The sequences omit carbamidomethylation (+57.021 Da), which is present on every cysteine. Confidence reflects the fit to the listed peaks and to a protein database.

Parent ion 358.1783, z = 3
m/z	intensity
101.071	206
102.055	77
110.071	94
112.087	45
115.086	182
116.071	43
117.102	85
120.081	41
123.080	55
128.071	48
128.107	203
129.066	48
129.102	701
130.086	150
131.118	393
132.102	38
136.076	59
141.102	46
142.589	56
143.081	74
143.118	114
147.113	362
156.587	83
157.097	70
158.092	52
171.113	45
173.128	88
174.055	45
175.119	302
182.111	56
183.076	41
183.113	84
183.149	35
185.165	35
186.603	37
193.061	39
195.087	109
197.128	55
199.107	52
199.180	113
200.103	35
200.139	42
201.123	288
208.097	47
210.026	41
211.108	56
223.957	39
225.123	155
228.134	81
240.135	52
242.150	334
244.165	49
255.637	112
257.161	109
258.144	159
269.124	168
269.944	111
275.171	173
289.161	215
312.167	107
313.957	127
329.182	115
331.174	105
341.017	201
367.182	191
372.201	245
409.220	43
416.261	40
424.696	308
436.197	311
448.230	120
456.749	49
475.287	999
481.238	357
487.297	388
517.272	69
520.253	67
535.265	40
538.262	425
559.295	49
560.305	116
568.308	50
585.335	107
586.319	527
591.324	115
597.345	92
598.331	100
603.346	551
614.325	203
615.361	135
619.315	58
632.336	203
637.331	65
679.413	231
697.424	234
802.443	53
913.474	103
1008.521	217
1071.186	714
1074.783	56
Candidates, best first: no reliable match

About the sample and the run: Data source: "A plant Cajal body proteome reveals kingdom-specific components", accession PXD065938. This one is from Nicotiana benthamiana. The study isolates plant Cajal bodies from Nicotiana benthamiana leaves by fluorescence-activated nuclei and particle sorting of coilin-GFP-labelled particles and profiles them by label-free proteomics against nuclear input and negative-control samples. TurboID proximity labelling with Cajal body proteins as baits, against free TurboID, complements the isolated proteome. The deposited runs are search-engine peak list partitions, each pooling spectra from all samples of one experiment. Cleaved with trypsin. The peak lists were processed by MaxQuant, which moves fragments of known charge to their 1+ m/z.